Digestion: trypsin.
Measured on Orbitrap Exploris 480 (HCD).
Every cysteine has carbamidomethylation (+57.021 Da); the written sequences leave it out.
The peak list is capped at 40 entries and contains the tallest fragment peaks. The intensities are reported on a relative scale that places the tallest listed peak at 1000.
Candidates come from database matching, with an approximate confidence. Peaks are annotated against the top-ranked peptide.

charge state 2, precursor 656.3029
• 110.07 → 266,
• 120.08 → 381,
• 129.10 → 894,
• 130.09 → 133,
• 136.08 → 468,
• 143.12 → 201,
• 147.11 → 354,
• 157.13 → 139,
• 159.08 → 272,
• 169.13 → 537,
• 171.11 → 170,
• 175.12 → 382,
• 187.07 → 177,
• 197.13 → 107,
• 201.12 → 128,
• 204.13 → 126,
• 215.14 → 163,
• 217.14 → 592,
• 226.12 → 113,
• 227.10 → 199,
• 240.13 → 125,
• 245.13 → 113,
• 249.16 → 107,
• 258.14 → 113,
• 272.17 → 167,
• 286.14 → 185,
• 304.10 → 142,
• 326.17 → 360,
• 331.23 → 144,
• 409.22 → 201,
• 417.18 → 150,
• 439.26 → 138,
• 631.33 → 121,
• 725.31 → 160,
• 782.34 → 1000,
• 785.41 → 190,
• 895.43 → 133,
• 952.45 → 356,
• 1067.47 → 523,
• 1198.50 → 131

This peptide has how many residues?
Residue count: 13.

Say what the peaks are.
136.08 → immonium Y
143.12 → int. GI-CO
171.11 → int. GI
175.12 → y1
217.14 → a2
245.13 → b2
286.14 → int. N(+0.98)GI
304.10 → int. MN(+0.98)G
409.22 → y3
417.18 → b4
725.31 → y7
782.34 → y8
895.43 → y9
952.45 → y10
1067.47 → y11

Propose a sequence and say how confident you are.
IMN(+0.98)GIGGSGDYAR
Probability: 99%

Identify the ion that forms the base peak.
The ion observed at m/z 782.34 is y8. It represents the last 8 residues (GGSGDYAR), charge 1+.

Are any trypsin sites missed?
It has none.

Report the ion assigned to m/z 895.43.
Ion: y9. m/z: 895.43. Corresponds to the last 9 residues (IGGSGDYAR), charge 1+.